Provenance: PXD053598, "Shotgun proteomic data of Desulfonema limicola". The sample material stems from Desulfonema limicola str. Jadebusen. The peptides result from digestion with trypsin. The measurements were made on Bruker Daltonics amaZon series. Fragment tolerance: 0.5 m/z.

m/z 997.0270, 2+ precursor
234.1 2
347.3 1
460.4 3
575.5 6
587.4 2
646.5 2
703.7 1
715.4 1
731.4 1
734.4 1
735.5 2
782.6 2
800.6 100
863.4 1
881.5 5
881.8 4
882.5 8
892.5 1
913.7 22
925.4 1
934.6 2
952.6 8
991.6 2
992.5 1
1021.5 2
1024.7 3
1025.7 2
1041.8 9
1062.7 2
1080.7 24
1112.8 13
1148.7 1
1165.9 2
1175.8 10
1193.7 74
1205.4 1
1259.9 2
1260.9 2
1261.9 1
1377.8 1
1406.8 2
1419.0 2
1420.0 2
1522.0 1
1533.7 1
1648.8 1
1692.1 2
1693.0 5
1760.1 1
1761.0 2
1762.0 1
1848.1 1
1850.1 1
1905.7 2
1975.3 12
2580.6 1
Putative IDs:
  VMALGDFFAQIPGADILSK: confident, 99%
PTMs: none | Mass error: +0.2 ppm | Cleavages seen: 11 of 18 | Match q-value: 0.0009 | Protein match: Stress response protein (dnl_33180, A0A975GH78) | Position in protein: 170-188 | Organism: Desulfonema limicola | Stretches of unproven order: V1-A3, L4-D6, G13-A14, S18-K19
Assigned peaks:
y4: 460.4
y5: 575.5
b6: 587.4
y7: 703.7
y8: 800.6
b8: 881.5
y9: 913.7
b9-H2O: 934.6
b9: 952.6
y10-NH3: 1024.7
y10-NH3 13C: 1025.7
y10: 1041.8
b10-H2O: 1062.7
b10: 1080.7
y11: 1112.8
b11-H2O: 1175.8
b11: 1193.7
y12: 1259.9
y12 13C: 1260.9
b14: 1419.0
b14 13C: 1420.0
y16: 1692.1
b17: 1760.1